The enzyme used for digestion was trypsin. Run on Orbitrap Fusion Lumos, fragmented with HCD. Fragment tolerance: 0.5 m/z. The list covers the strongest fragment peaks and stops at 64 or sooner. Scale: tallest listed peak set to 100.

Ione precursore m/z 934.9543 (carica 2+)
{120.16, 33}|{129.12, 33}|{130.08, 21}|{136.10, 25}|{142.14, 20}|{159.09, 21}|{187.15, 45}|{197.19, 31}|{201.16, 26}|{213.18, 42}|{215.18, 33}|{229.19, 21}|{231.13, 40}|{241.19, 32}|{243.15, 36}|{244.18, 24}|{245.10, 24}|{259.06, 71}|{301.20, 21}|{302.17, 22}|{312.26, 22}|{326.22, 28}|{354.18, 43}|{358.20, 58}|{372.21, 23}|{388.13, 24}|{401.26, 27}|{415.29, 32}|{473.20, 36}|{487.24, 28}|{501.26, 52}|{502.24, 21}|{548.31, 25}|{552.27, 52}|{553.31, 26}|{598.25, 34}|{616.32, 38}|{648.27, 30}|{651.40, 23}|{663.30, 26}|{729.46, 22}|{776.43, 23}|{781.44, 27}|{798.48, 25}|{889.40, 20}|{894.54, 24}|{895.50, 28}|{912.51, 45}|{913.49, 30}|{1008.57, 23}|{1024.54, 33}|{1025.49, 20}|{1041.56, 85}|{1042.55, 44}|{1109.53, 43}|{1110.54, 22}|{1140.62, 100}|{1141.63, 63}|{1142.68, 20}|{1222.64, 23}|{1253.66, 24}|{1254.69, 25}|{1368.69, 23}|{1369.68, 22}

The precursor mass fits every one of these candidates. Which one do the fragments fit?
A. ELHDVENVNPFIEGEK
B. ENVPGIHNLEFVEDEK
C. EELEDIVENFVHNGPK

The answer is EELEDIVENFVHNGPK, option C. Totals of matched b and y ions: 2 for A, 4 for B and 16 for C.

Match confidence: 0.99
Assignments: y2 = 244.18; y3 = 301.20; y4 = 415.29; y5 = 552.27; y6 = 651.40; y7 = 798.48; y8 = 912.51; y9 = 1041.56; y10 = 1140.62; y11 = 1253.66; y12 = 1368.69; b2 = 259.06; b3 = 372.21; b4 = 501.26; b5 = 616.32; b6 = 729.46; y1-H2O = 129.12; y7-NH3 = 781.44; y8-H2O = 894.54; y8-NH3 = 895.50; b2-H2O = 241.19; b3-H2O = 354.18; b5-H2O = 598.25; a2 = 231.13; Imm-F = 120.16; b4 M+1 = 502.24; y5 M+1 = 553.31; y8 M+1 = 913.49; y9 M+1 = 1042.55; y10 M+1 = 1141.63; y12 M+1 = 1369.68